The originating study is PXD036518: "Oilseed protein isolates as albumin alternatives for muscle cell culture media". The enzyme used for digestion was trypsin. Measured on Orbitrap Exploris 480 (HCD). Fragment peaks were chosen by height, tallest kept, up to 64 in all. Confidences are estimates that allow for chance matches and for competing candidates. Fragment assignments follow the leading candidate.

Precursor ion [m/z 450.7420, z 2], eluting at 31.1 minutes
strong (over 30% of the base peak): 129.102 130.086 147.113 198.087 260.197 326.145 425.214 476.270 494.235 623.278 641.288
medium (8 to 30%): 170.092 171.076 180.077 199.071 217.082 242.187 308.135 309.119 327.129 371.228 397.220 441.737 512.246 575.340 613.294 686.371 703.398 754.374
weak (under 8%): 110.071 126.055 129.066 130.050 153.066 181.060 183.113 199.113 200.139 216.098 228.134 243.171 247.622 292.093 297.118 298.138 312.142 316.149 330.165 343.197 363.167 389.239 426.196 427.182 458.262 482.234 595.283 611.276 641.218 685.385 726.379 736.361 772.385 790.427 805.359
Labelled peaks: {"147.113": "y1 +K", "260.197": "y2 +L", "389.239": "y3 +E", "476.270": "y4 +S", "575.340": "y5 +V", "703.398": "y6 +Q", "198.087": "b2 +QS[-18.0106]", "326.145": "b3 +Q", "425.214": "b4 +V", "512.246": "b5 +S", "641.288": "b6 +E", "754.374": "b7 +L", "129.102": "y1-H2O", "130.086": "y1-NH3", "242.187": "y2-H2O", "243.171": "y2-NH3", "371.228": "y3-H2O", "458.262": "y4-H2O", "685.385": "y6-H2O", "686.371": "y6-NH3", "343.197": "y6-H2O^2", "180.077": "b2-H2O", "181.060": "b2-NH3", "308.135": "b3-H2O", "309.119": "b3-NH3", "494.235": "b5-H2O", "623.278": "b6-H2O", "736.361": "b7-H2O", "170.092": "a2", "397.220": "a4", "613.294": "a6", "726.379": "a7", "441.737": "prec-H2O^2", "199.071": "internal-SE-H2O", "200.139": "internal-QV-CO", "217.082": "internal-SE", "228.134": "internal-QV", "298.138": "internal-VSE-H2O", "316.149": "internal-VSE", "330.165": "internal-SEL"}
Sequence: QS[-18.0106]QVSELK
Conf.: 85%
Elemental formula: C38H65N11O14 | Theoretical neutral mass: 899.4712 Da | Intensity explained: 90% | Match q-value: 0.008 | Protein match: Glycinin G4 (GY4, P02858) | Location: 533-540 | Taxon: Glycine max | Measured neutral mass: 899.469 Da